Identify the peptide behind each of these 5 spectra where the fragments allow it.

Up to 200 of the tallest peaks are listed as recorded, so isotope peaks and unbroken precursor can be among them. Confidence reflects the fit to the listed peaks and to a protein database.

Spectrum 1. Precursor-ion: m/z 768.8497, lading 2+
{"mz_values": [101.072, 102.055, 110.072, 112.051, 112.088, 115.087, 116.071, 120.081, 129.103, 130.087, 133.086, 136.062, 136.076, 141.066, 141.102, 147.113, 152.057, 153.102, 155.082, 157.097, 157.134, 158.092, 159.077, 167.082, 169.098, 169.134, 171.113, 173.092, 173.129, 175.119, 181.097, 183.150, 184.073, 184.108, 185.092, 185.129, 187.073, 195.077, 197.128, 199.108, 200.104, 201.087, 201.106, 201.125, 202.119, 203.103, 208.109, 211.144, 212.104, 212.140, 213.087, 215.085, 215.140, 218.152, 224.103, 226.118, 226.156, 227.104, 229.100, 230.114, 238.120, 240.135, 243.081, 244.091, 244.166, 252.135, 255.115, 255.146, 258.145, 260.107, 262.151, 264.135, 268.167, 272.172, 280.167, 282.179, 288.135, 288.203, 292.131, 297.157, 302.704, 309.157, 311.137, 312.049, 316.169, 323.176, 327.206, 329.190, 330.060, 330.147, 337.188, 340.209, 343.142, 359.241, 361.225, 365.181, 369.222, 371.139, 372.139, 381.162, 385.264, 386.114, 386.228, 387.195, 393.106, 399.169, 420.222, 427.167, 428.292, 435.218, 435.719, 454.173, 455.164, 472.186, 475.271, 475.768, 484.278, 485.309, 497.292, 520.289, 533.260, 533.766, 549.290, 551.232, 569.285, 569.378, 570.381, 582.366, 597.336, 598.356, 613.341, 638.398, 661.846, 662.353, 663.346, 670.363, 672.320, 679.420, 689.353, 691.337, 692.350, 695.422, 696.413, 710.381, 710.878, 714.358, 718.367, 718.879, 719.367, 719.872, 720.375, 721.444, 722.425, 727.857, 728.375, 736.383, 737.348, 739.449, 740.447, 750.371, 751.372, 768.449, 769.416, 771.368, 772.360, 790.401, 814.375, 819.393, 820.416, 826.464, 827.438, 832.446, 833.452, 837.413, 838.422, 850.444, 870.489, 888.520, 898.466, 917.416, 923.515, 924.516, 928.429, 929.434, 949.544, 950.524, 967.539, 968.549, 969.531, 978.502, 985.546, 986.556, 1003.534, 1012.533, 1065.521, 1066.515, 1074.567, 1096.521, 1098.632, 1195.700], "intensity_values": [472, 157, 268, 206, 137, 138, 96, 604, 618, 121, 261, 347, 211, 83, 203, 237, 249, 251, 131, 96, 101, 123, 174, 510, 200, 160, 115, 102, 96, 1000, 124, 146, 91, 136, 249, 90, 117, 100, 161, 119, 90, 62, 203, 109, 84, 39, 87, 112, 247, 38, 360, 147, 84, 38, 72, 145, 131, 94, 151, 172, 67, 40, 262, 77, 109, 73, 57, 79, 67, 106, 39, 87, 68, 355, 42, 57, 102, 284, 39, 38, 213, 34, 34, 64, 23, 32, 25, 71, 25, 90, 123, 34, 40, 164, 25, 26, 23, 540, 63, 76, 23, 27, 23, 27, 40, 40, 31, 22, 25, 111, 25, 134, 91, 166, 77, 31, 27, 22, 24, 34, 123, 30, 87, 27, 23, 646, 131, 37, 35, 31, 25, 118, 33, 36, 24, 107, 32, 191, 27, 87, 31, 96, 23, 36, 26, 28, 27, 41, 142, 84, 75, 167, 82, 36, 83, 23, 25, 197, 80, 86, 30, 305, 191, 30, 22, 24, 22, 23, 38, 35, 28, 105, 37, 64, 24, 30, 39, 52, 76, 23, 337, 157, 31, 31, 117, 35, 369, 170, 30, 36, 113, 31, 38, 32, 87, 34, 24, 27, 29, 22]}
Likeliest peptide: [Gln->pyro-Glu]-QMQTPMTS[Phospho]PLAIR
Conf.: 95%
Chemical formula: C62H106N17O22PS2; Precursor mass error: -1.9 ppm; Bond coverage: 8 of 12; Observed mass: 1535.685 Da
Fragment ions: 175.119: y1 | 569.378: y5 | 371.139: b3 | 101.072: imm. Q | 967.539: y9-H3PO4 | 288.203: y2 | 243.081: b2 | 739.449: y7-H3PO4 | 968.549: y9-H3PO4 isotope | 472.186: b4 | 359.241: y3 | 215.085: a2 | 112.088: imm. R-NH3 | 454.173: b4-H2O | 570.381: y5 isotope | 158.092: y1-NH3 | 533.260: y9++ | 638.398: y6-H3PO4 | 455.164: b4-NH3 | 330.147: internal-TPM | 1065.521: y9 | 740.447: y7-H3PO4 isotope | 372.139: b3 isotope | 343.142: a3 | 870.489: y8-H3PO4 | 1066.515: y9 isotope | 533.766: y9++ isotope | 551.232: b5-H2O | 484.278: y9-H3PO4++ | 718.367: y6-H2O | 736.383: y6

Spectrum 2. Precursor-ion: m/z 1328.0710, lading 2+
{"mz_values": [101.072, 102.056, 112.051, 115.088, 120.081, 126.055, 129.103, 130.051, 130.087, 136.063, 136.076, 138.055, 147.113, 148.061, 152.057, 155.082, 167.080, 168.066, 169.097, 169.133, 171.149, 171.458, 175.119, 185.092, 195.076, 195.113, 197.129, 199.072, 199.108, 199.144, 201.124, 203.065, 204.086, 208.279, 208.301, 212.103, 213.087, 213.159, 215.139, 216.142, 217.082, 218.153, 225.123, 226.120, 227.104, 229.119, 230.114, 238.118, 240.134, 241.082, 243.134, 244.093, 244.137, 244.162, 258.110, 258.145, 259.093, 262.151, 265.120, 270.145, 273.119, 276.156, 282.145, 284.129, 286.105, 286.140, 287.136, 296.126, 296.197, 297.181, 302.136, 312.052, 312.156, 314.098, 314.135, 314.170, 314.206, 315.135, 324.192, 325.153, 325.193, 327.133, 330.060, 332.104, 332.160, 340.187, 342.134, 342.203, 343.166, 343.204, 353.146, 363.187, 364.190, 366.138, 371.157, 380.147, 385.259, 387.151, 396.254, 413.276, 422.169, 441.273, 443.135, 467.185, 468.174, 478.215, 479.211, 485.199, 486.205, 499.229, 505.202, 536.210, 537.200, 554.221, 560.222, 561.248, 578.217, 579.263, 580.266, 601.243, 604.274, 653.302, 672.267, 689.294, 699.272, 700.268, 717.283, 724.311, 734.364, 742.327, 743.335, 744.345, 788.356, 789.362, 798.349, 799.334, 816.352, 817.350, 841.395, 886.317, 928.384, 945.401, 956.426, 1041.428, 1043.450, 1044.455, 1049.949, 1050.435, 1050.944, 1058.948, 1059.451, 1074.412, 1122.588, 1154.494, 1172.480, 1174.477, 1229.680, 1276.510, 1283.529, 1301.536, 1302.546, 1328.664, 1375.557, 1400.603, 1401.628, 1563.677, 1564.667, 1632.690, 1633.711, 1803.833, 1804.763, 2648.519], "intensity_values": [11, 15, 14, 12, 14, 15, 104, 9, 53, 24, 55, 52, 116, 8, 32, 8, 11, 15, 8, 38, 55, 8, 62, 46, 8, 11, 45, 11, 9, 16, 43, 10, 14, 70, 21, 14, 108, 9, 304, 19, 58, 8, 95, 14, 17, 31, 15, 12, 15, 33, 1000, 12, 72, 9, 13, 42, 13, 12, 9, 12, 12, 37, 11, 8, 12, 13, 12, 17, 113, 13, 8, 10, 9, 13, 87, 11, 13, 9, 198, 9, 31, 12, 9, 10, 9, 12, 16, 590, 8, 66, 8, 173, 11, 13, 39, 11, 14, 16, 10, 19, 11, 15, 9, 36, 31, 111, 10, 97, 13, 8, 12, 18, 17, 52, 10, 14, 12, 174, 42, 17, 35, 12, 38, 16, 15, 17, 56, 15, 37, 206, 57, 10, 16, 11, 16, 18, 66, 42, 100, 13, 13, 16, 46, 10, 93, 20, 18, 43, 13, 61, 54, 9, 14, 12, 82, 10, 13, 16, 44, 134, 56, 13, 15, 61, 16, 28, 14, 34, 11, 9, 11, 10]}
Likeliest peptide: ELVVPDTGNS[Phospho]YVEESDVYTDSEK
Conf.: 70%
Other possibilities: ELVVPDT[Phospho]GNSYVEESDVYTDSEK [25%]
The fragments leave the site open.
Observed mass: 2654.127 Da
Fragment ions, assuming the first: 243.134: b2 | 342.203: b3 | 215.139: a2 | 742.327: y6 | 324.192: b3-H2O | 579.263: y5 | 363.187: y3 | 1301.536: y11 | 147.113: y1 | 296.197: internal-VVP | 478.215: y4 | 213.087: internal-PD | 129.103: y1-H2O | 841.395: y7 | 485.199: internal-PDTGN | 225.123: b2-H2O | 1043.450: y9 | 314.135: internal-PDT | 244.137: b2 isotope | 343.204: b3 isotope | 1400.603: y12 | 1058.948: y19-H3PO4++ | 217.082: internal-DT | 743.335: y6 isotope | 1302.546: y11 isotope | 136.076: imm. Y | 171.149: internal-VV-CO | 1059.451: y19-H3PO4++ isotope | 130.087: y1-NH3 | 185.092: internal-PD-CO | 956.426: y8 | 197.129: internal-VP | 1283.529: y11-H2O | 201.124: internal-VE-CO | 580.266: y5 isotope | 258.145: y2-H2O | 371.157: internal-PDTG | 169.133: internal-VP-CO | 276.156: y2 | 1632.690: y14-H3PO4 | 241.082: internal-EE-H2O | 229.119: internal-VE | 325.193: b3-H2O isotope | 1563.677: y13 | 1044.455: y9 isotope | 216.142: a2 isotope | 413.276: a4 | 296.126: internal-PDT-H2O | 199.144: internal-VV | 441.273: b4 | 724.311: y6-H2O | 102.056: a1 | 1564.667: y13 isotope | 561.248: y5-H2O | 259.093: internal-EE | 314.206: a3 | 486.205: internal-PDTGN isotope | 1154.494: y10-H2O | 273.119: internal-TGN | 199.072: internal-DT-H2O | 380.147: internal-YTD | 364.190: internal-VYT | 479.211: internal-DVYT | 203.065: internal-SD | 744.345: y6 2nd isotope | 315.135: internal-PDT isotope | 265.120: internal-YT | 312.156: internal-VPD | 213.159: internal-LV | 302.136: internal-SDV

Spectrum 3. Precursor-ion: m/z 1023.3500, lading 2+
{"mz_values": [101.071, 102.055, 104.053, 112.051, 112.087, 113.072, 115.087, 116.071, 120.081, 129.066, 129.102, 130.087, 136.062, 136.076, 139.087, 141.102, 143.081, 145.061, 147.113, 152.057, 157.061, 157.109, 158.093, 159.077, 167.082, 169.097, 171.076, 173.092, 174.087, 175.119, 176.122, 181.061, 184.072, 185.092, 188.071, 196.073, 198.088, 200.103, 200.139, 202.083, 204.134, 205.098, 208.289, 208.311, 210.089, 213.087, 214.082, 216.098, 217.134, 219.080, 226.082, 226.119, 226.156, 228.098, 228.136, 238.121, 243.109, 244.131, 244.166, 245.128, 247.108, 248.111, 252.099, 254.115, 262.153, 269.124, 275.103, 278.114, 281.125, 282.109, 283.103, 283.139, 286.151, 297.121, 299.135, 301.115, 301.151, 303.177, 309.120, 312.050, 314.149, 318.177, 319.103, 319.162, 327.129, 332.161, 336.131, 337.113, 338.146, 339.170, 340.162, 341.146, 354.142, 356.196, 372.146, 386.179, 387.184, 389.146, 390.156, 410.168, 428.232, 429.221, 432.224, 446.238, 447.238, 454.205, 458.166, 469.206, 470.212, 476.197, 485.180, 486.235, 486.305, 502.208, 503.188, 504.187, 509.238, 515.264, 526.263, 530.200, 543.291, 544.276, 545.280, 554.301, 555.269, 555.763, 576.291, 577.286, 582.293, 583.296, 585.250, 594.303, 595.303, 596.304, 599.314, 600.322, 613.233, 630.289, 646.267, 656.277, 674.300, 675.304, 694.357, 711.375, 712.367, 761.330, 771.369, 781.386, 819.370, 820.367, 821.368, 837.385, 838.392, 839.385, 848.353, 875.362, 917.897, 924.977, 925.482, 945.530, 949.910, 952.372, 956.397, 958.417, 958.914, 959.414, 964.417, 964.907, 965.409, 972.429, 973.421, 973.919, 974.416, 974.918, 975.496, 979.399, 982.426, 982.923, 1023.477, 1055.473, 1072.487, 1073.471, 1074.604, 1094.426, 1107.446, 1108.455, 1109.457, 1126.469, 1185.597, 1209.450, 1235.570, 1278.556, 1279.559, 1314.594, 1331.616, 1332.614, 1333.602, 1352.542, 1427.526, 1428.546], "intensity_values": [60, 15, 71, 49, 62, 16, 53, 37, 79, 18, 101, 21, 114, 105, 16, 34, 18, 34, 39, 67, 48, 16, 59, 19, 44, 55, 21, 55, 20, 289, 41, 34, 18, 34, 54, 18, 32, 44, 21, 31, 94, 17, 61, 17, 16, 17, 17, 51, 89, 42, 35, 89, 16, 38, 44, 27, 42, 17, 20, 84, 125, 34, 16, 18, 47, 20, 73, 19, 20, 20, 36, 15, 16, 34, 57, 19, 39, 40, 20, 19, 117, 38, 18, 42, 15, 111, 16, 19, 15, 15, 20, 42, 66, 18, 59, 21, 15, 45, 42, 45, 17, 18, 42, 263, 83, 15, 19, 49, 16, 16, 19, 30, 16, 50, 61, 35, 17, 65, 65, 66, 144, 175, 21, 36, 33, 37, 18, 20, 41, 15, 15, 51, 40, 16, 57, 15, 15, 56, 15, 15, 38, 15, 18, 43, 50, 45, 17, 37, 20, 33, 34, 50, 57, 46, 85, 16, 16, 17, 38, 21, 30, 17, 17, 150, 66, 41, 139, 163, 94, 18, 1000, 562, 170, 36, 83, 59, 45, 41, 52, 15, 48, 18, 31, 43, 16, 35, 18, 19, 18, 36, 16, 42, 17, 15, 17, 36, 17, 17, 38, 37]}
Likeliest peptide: GSSSAMSMDDMSMDS[Phospho]PSSR
Conf.: 99%
Chemical formula: C72H121N22O37PS4; Precursor mass error: -1.4 ppm; Bond coverage: 6 of 18; Observed mass: 2044.685 Da
Fragment ions: 175.119: y1 | 446.238: y4 | 332.161: y3-NH3 | 848.353: y8-H3PO4 | 245.128: y2-NH3 | 447.238: y4 isotope | 104.053: imm. M | 515.264: y5-H3PO4 | 112.087: imm. R-NH3 | 503.188: b6-H2O | 372.146: b5-H2O | 158.093: y1-NH3 | 979.399: y9-H3PO4 | 630.289: y6-H3PO4 | 262.153: y2 | 761.330: y7-H3PO4 | 1094.426: y10-H3PO4 | 390.156: b5 | 176.122: y1 isotope | 1427.526: y13-H3PO4 | 1209.450: y11-H3PO4 | 504.187: b6-H2O isotope | 145.061: b2 | 301.115: b4-H2O | 428.232: y4-H2O | 214.082: b3-H2O | 157.109: y1-H2O | 613.233: y5

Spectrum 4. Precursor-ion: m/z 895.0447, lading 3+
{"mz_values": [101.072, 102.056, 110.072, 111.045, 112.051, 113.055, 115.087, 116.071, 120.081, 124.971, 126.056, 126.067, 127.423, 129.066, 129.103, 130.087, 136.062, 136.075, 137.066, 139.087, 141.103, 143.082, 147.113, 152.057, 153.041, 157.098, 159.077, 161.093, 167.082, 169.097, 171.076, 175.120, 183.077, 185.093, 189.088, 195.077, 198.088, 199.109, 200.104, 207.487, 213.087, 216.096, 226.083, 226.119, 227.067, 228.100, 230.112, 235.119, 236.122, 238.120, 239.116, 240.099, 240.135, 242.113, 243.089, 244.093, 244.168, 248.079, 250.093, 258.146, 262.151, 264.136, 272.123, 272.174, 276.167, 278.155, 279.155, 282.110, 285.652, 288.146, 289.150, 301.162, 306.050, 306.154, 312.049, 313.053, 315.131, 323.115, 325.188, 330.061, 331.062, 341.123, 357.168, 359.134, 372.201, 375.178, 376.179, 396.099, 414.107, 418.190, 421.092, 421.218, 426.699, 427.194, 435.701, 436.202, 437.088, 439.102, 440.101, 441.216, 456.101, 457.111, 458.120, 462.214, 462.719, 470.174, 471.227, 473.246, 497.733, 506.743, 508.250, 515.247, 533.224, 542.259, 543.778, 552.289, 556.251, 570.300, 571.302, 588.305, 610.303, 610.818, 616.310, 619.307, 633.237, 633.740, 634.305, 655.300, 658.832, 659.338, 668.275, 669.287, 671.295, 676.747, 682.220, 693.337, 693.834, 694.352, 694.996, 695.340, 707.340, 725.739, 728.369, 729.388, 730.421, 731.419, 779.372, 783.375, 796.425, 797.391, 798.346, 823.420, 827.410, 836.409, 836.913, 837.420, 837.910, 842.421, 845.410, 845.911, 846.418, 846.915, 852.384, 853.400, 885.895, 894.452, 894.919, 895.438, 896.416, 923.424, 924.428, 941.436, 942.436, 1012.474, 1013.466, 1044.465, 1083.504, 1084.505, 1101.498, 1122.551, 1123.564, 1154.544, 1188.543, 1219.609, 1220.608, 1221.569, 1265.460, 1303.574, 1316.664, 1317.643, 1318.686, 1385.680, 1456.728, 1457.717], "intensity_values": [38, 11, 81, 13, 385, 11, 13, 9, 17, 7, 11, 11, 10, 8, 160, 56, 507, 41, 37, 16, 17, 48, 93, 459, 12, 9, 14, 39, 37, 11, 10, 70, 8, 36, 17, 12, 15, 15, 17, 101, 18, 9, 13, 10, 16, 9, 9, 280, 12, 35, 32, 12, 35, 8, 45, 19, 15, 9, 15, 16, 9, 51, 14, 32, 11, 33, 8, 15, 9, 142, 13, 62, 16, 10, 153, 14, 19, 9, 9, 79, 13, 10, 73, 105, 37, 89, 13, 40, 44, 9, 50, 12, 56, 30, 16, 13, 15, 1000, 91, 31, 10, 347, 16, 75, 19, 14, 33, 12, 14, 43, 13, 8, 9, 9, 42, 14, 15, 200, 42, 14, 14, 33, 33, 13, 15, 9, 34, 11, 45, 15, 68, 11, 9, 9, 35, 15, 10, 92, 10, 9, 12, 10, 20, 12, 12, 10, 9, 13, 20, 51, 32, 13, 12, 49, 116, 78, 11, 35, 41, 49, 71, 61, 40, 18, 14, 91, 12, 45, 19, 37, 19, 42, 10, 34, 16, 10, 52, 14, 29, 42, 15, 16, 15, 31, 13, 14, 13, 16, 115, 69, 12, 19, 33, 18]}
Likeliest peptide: HTSISEQSAAAAQDSGSDNGTPTAGS[Phospho]R
Conf.: 95%
Chemical formula: C101H164N35O49P; Precursor mass error: -1.2 ppm; Bond coverage: 11 of 26; Observed mass: 2682.112 Da
Fragment ions: 570.300: y6-H3PO4 | 110.072: imm. H | 462.214: b9-H2O++ | 175.120: y1 | 668.275: y6 | 301.162: y3-H3PO4 | 426.699: b8-H2O++ | 1083.504: b11 | 506.743: b10++ | 941.436: b9 | 571.302: y6-H3PO4 isotope | 852.384: b8-H2O | 101.072: imm. Q | 923.424: b9-H2O | 372.201: y4-H3PO4 | 842.421: y9-H3PO4 | 1012.474: b10 | 471.227: b9++ | 239.116: b2 | 427.194: b8-NH3++ | 1101.498: y12-H3PO4 | 728.369: y8-H3PO4 | 924.428: b9-H2O isotope | 462.719: b9-H2O++ isotope | 1303.574: y14-H3PO4 | 1154.544: b12 | 435.701: b8++ | 1188.543: y13-H3PO4 | 1084.505: b11 isotope | 497.733: b10-H2O++ | 470.174: y4 | 783.375: b7 | 508.250: b5-H2O | 436.202: b8++ isotope | 473.246: y5-H3PO4 | 421.218: b4-H2O | 655.300: b6 | 102.056: imm. E | 942.436: b9 isotope | 1044.465: y11-H3PO4 | 542.259: b11++ | 285.652: y6-H3PO4++

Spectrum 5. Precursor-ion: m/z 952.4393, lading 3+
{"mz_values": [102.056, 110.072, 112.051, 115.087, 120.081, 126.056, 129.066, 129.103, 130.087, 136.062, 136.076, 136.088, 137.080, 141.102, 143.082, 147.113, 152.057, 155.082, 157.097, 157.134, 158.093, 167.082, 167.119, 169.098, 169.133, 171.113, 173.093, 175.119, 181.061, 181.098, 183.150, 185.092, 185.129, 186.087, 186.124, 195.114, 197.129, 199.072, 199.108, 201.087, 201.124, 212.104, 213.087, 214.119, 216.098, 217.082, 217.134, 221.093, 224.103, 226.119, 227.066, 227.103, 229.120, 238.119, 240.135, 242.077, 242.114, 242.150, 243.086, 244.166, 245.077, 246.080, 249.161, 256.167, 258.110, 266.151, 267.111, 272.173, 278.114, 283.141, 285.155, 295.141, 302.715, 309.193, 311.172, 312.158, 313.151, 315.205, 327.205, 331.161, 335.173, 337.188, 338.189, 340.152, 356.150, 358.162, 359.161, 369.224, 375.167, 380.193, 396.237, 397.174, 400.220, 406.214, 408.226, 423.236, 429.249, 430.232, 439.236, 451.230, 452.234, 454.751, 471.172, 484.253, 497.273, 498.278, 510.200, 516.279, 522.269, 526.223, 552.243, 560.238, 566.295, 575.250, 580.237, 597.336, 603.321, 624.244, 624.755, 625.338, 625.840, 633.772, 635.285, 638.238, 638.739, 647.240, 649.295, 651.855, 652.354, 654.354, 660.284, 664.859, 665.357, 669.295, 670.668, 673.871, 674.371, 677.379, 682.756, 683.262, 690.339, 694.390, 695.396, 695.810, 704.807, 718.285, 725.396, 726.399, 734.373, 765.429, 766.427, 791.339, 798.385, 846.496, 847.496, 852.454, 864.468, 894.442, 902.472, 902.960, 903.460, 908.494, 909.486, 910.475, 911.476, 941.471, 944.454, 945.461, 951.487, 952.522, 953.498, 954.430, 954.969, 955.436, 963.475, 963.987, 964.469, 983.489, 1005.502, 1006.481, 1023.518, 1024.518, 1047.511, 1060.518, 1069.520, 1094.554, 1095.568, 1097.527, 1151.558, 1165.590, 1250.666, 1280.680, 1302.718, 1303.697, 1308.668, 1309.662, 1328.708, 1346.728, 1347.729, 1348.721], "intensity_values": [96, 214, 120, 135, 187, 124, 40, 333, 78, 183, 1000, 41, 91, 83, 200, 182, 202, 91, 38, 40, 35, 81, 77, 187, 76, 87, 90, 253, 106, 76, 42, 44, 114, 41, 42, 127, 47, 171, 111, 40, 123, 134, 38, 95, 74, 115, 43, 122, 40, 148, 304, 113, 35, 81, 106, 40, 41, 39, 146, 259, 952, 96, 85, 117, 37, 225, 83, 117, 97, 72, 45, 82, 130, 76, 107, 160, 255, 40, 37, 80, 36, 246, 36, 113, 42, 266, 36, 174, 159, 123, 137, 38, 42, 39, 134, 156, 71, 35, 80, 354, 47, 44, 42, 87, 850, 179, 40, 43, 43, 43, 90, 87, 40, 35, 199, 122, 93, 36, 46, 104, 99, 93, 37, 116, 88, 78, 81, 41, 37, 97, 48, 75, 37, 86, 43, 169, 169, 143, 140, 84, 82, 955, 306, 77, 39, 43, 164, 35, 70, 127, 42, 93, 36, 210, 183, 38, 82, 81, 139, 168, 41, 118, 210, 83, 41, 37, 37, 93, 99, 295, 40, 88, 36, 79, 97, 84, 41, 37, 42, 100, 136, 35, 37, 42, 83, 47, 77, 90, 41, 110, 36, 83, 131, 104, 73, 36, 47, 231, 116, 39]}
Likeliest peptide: ATSAVS[Phospho]GTS[Phospho]GNTVAAAIAAANGSAPPANAPK
Conf.: 20%
Other possibilities: ATSAVS[Phospho]GTSGNT[Phospho]VAAAIAAANGSAPPANAPK [15%]; ATSAVSGTS[Phospho]GNT[Phospho]VAAAIAAANGSAPPANAPK [15%]; ATSAVS[Phospho]GT[Phospho]SGNTVAAAIAAANGSAPPANAPK [10%]
The fragments leave the site open.
Observed mass: 2854.296 Da
Fragment ions, assuming the first: 694.390: y7 | 129.103: y1-H2O | 695.396: y7 isotope | 244.166: y2 | 313.151: b4-H2O | 909.486: y10 | 147.113: y1 | 1023.518: y11 | 765.429: y8 | 597.336: y6 | 1165.590: y13 | 1006.481: y11-NH3 | 155.082: b2-H2O | 173.093: b2 | 331.161: b4 | 130.087: y1-NH3 | 429.249: y4 | 1094.554: y12 | 766.427: y8 isotope | 1005.502: y11-H2O | 242.114: b3-H2O | 315.205: y3 | 852.454: y9 | 430.232: b5 | 1024.518: y11 isotope

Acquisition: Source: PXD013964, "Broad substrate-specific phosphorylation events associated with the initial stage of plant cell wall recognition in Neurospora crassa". The sample analysed here came from Neurospora crassa. Proteins were digested with trypsin. Instrument for these spectra: Q Exactive.